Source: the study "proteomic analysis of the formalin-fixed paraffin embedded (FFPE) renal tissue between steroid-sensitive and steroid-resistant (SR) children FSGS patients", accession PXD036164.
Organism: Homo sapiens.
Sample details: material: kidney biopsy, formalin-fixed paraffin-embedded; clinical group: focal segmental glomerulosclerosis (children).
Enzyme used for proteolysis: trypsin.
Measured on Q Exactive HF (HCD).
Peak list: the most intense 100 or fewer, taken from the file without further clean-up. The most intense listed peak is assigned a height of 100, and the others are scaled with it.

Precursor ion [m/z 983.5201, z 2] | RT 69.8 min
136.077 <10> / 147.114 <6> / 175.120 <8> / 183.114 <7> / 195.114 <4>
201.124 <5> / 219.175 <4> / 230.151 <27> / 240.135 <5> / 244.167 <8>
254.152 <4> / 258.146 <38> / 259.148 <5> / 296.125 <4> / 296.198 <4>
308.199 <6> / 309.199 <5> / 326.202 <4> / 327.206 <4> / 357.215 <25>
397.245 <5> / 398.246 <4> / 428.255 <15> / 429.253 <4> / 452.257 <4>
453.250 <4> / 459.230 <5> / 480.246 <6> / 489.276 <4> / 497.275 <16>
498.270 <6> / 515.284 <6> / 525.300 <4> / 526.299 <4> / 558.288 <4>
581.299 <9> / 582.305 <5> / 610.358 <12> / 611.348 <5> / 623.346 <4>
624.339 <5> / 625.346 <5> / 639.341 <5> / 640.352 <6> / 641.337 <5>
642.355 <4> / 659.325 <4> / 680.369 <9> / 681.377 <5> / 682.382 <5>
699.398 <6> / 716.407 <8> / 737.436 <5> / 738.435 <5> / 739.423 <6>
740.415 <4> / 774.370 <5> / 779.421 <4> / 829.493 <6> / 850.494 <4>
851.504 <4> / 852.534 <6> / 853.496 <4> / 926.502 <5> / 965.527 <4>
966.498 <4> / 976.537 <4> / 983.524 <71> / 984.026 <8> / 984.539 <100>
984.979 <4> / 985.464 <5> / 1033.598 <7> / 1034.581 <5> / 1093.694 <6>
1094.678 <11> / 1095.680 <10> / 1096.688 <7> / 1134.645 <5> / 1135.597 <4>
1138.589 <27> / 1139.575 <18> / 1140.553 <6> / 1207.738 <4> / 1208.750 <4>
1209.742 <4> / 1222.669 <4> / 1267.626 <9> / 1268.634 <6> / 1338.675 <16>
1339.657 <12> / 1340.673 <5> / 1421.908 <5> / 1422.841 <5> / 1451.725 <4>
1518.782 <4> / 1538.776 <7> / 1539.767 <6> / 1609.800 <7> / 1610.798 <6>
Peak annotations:
m/z 147.114: y1
m/z 201.124: y2-NH3
m/z 230.151: a2
m/z 240.135: b2-H2O
m/z 258.146: b2
m/z 259.148: b2 M+1
m/z 357.215: b3
m/z 428.255: b4
m/z 480.246: y4
m/z 497.275: b5-H2O
m/z 515.284: b5
m/z 581.299: y5
m/z 582.305: y5 M+1
m/z 610.358: b6-H2O
m/z 680.369: y6
m/z 681.377: y6 M+1
m/z 682.382: y6 M+2
m/z 699.398: b7
m/z 779.421: y7
m/z 926.502: y8
m/z 1138.589: y10
m/z 1267.626: y11
m/z 1268.634: y11 M+1
m/z 1338.675: y12
m/z 1451.725: y13
m/z 1538.776: y14
m/z 1539.767: y14 M+1
m/z 1609.800: y15
m/z 1610.798: y15 M+1
Proposed peptides:
1) [Carbamidomethyl]-SLVASLAEPDFVVTDFAK, 0.75